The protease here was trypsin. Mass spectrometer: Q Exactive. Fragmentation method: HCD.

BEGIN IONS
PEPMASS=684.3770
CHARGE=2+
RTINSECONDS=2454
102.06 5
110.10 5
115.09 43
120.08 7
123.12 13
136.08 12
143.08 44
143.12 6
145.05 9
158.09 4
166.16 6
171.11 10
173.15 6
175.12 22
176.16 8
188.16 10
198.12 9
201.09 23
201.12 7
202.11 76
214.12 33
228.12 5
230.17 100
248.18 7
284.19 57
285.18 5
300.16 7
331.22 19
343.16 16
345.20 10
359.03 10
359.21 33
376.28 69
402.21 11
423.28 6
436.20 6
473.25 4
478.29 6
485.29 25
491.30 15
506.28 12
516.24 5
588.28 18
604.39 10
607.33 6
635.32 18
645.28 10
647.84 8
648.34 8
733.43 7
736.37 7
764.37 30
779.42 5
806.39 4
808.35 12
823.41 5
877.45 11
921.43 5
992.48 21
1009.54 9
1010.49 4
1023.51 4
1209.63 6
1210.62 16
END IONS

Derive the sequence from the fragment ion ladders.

Precursor: m/z 684.3770; charge: 2+; neutral mass: 1366.739 Da.

y ions, from the C-terminus, starting at water plus a proton (19.018):
y1 376.28: +357.26 = K(+229.16)
y2 491.30: +115.02 = D
y3 604.39: +113.09 = L/I
y4 733.43: +129.04 = E
y6 1009.54: +276.11 = a gap that may be E + F (this step gives no order)
The whole peptide (MH+) lies 358.21 above the last y ion, matching E with the terminal +229.16

The b ladder begins at 1.007 (a proton) and is read from the N-terminus:
b1 359.21: +358.20 = E with the terminal +229.16
b2 506.28: +147.07 = F
b3 635.32: +129.04 = E
b4 764.37: +129.05 = E
b5 877.45: +113.08 = L/I
b6 992.48: +115.03 = D
End of the b ladder to MH+ - H2O: 357.26 = K(+229.16)

The matched peptide is [TMT6plex]-EFEEIDK[TMT6plex], calculated mass 1366.739 Da. Caveat: nothing in these steps tells L from I.

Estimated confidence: high
Peaks accounted for: Imm-E (102.06); Imm-F (120.08); cleaved tag (230.17); a1 (331.22); b1 (359.21); y1 (376.28); a2 (478.29); y2 (491.30); b2 (506.28); y3 (604.39); a3 (607.33); b3 (635.32); y4 (733.43); b4 (764.37); b5 (877.45); b6 (992.48); y6 (1009.54)